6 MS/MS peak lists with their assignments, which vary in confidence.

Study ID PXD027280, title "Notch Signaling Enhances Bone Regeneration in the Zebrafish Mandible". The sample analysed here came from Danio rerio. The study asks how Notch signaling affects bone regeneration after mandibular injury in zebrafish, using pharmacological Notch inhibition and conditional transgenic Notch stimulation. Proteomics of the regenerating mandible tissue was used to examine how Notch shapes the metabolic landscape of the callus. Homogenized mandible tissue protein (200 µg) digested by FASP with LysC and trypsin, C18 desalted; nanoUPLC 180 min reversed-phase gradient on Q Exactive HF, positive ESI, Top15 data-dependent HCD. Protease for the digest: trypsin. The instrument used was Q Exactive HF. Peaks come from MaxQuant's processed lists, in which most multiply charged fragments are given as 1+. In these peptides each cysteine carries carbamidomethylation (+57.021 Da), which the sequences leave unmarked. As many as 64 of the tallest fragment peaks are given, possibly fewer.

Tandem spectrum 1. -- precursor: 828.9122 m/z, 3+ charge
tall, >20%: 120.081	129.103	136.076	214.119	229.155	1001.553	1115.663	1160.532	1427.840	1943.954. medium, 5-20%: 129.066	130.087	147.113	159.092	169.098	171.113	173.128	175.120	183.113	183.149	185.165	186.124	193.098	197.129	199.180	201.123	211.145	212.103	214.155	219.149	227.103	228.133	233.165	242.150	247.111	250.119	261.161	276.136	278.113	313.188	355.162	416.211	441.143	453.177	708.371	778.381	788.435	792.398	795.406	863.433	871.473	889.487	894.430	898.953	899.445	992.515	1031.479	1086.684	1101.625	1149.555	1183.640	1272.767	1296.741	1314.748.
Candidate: no reliable match
Neutral mass: 2483.715 Da

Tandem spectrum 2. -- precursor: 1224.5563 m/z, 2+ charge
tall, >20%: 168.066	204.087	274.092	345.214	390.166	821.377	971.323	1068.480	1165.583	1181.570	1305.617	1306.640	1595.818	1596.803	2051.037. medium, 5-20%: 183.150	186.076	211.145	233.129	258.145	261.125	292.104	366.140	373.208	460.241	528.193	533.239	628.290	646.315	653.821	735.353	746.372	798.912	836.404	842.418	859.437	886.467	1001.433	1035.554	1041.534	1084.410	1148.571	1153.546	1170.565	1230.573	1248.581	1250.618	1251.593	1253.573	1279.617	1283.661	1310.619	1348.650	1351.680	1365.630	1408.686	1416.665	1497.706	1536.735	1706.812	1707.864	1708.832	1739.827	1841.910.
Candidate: unknown
Neutral mass: 2447.098 Da

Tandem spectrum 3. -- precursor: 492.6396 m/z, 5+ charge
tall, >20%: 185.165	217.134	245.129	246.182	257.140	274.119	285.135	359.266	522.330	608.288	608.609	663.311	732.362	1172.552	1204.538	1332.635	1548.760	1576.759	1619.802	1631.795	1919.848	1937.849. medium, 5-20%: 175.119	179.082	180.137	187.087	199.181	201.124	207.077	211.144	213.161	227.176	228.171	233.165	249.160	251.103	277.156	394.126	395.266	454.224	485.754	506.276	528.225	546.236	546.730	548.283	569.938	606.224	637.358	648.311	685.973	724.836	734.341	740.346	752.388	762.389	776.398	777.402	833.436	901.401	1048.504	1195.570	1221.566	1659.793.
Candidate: HFNEYRDELKPFMDDYLVK, 99%
Modifications: none; Formula: C113H163N27O33S; Matched intensity: 61%; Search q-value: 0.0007; Neutral mass: 2458.162 Da
Ion assignments: y2 = 246.182 | y3 = 359.266 | y3++ = 180.137 | y4 = 522.330 | y5 = 637.358 | y6 = 752.388 | b2 = 285.135 | b4 = 528.225 | b8++ = 546.236 | b9 = 1204.538 | b10 = 1332.635 | b12 = 1576.759 | b13+++ = 569.938 | b14+++ = 608.288 | b15 = 1937.849 | y2-H2O = 228.171 | b15-H2O = 1919.848 | a2 = 257.140 | a12 = 1548.760 | internal LV-CO = 185.165 | internal LV = 213.161 | internal PF-CO = 217.134 | internal PF = 245.129 | internal YL-CO = 249.160 | internal YL = 277.156 | internal DDY = 394.126 | internal PFMDD = 606.224

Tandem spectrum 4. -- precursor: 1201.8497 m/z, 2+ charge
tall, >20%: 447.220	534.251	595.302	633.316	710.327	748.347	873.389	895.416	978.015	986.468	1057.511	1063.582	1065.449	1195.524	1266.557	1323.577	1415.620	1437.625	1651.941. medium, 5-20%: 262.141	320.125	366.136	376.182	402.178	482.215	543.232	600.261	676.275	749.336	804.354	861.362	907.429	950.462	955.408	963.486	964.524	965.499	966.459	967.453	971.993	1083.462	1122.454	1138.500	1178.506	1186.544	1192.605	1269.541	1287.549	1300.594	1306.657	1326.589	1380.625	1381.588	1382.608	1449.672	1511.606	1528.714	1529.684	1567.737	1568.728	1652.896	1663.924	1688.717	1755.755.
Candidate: not identified
Neutral mass: 2401.685 Da

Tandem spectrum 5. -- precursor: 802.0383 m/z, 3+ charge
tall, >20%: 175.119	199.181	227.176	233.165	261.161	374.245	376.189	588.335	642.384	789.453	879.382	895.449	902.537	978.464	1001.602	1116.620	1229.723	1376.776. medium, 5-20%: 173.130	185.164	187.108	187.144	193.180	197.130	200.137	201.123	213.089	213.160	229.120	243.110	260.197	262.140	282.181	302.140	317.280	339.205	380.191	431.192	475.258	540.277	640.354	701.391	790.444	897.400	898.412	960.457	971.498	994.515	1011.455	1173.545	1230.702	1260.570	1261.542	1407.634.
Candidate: no peptide assigned
Neutral mass: 2403.093 Da

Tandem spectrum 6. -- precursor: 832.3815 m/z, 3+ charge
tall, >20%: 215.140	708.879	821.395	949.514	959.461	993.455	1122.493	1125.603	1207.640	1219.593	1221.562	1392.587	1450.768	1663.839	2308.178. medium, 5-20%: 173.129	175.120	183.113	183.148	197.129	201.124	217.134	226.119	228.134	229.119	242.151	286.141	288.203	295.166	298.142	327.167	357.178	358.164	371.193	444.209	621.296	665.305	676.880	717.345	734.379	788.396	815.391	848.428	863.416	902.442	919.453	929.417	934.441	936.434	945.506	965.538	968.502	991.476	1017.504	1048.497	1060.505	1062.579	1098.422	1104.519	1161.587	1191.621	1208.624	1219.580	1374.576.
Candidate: no peptide assigned
Neutral mass: 2494.123 Da